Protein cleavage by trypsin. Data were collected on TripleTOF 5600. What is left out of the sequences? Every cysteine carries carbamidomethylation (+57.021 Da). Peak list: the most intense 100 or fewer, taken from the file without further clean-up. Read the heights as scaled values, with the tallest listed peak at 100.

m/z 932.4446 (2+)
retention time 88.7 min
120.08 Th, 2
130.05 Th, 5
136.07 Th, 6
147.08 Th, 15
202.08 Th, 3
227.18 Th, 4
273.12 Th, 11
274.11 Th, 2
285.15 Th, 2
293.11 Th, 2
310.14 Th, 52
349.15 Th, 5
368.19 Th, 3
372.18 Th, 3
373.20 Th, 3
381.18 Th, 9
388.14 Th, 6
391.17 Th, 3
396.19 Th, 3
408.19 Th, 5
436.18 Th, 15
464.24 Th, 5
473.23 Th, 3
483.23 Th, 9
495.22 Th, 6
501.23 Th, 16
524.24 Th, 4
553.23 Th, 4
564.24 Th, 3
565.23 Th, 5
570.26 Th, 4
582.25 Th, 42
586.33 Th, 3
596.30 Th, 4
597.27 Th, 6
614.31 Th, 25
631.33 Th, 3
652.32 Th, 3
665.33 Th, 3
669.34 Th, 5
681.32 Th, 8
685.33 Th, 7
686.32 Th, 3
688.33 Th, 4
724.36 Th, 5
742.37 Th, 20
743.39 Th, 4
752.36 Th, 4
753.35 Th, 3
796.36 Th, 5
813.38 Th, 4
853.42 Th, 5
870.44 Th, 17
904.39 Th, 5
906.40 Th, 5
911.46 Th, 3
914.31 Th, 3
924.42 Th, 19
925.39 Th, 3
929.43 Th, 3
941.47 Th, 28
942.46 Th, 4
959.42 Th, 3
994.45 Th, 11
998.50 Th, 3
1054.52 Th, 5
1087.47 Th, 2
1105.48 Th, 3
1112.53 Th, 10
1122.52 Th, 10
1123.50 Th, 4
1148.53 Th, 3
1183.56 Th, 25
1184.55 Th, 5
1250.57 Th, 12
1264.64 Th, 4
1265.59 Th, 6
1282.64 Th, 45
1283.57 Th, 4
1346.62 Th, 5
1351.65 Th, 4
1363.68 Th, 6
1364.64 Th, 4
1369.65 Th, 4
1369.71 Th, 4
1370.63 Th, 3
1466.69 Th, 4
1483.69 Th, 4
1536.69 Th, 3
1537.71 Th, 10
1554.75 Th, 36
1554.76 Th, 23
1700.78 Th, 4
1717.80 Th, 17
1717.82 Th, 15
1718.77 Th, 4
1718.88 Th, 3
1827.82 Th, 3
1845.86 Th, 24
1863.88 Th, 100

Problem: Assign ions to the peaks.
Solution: 1863.88 precursor | 310.14 y2 | 1282.64 b14 | 582.25 y5 | 1554.75 b17 | 941.47 b10 | 1183.56 b13 | 614.31 b7 | 742.37 b8 | 870.44 b9 | 501.23 b6 | 1717.82 b18 | 147.08 y1 | 436.18 internal-SNAY | 1250.57 y12 | 273.12 internal-SNA | 994.45 y10 | 1537.71 b17-NH3 | 1112.53 b12 | 1122.52 y11 | 381.18 y3 | 483.23 b6-H2O | 681.32 y6 | 136.07 imm(Y) | 495.22 y4 | 1265.59 b14-NH3 | 1363.68 y13 | 388.14 b5 | 724.36 b8-H2O | 906.40 y9-NH3 | 130.05 y1-NH3 | 349.15 internal-NAY | 565.23 y5-NH3 | 1346.62 y13-NH3 | 752.36 y7 | 1700.78 b18-NH3 | 1466.69 b16-NH3 | 1483.69 b16 | 1351.65 b15-H2O | 596.30 b7-H2O | 227.18 internal-LL | 1264.64 b14-H2O | 1369.65 b15 | 998.50 b11 | 473.23 a6 | 564.24 y5-H2O | 1105.48 y11-NH3 | 202.08 internal-SN | 274.11 b3 | 285.15 internal-NAV | 293.11 y2-NH3

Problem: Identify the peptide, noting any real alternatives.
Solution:
#1 DSAGGLLQQAGNAVSNAYQ - 99%

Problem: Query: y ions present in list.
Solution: y1, y2, y3, y4, y5, y6, y7, y10, y11, y12 and y13.

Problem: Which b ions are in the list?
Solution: b3, b5, b6, b7, b8, b9, b10, b11, b12, b13, b14, b15, b16, b17 and b18.

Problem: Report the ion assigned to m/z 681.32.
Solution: m/z 681.32 is identified as y6, representing the last 6 residues (VSNAYQ), charge 1+.